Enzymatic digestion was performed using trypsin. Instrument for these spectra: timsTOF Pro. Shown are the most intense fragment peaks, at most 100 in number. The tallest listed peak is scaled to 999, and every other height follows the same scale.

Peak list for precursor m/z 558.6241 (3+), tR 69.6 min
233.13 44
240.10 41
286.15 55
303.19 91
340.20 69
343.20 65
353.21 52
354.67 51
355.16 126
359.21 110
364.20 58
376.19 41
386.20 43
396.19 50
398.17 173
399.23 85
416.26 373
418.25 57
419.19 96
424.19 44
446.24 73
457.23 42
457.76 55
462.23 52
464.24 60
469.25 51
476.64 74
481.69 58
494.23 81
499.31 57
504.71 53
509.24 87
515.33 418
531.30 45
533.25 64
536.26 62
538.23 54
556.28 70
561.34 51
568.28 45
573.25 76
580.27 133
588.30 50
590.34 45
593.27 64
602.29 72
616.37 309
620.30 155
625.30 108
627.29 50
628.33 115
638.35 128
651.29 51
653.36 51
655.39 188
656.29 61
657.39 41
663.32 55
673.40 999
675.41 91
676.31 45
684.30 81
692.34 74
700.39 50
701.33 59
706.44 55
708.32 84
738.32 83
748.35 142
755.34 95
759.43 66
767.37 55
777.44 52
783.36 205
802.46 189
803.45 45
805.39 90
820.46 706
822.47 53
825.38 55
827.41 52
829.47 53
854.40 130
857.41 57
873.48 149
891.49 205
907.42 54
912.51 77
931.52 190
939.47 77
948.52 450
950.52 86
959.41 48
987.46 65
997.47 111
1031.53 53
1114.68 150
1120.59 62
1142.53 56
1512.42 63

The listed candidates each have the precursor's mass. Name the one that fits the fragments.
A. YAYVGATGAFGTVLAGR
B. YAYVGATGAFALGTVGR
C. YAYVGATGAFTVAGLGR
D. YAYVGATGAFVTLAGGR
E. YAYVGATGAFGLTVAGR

Candidate A, YAYVGATGAFGTVLAGR.

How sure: 99%
Annotation: y4 at 416.26 | y5 at 515.33 | y6 at 616.37 | y7 at 673.40 | y8 at 820.46 | y9 at 891.49 | y10 at 948.52 | y12 at 1120.59 | b3 at 398.17 | b6 at 625.30 | b8 at 783.36 | b9 at 854.40 | y3-NH3 at 286.15 | y4-NH3 at 399.23 | y7-H2O at 655.39 | y8-H2O at 802.46 | y8-NH3 at 803.45 | y9-H2O at 873.48 | b5-H2O at 536.26 | b7-H2O at 708.32